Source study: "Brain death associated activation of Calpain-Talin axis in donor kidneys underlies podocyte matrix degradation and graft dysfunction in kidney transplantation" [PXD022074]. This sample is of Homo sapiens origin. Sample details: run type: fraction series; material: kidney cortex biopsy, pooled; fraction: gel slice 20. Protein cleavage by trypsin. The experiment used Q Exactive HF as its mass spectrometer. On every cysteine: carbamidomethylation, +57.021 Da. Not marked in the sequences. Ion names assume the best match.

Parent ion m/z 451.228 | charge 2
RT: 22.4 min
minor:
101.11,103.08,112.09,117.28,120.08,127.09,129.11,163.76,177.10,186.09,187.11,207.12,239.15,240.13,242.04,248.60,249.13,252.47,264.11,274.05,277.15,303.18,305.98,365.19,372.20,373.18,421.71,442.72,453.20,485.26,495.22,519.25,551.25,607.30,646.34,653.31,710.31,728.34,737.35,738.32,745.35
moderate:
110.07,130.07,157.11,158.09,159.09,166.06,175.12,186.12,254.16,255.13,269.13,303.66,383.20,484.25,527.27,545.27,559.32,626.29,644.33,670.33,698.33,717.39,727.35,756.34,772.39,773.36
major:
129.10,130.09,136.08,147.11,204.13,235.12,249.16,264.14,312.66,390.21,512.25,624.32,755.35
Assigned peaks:
129.10: y1-H2O
390.21: y3
512.25: b4
130.09: y1-NH3
147.11: y1
204.13: y2
755.35: b6
159.09: imm W
484.25: a4
670.33: a5
698.33: b5
727.35: y6-H2O
383.20: b3
186.12: y2-H2O
254.16: b2
187.11: y2-NH3
365.19: b3-H2O
442.72: precursor-NH3++
745.35: y6
101.11: imm K
738.32: b6-NH3
373.18: y6++
495.22: b4-NH3
129.11: a1
737.35: b6-H2O
112.09: imm R-NH3
519.25: y4
First choice: RPEEWGK - confident
Formula: C40H60N12O12
Intensity explained: 43%
Cleavages seen: 6 of 6
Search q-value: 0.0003
Order taken from the database: none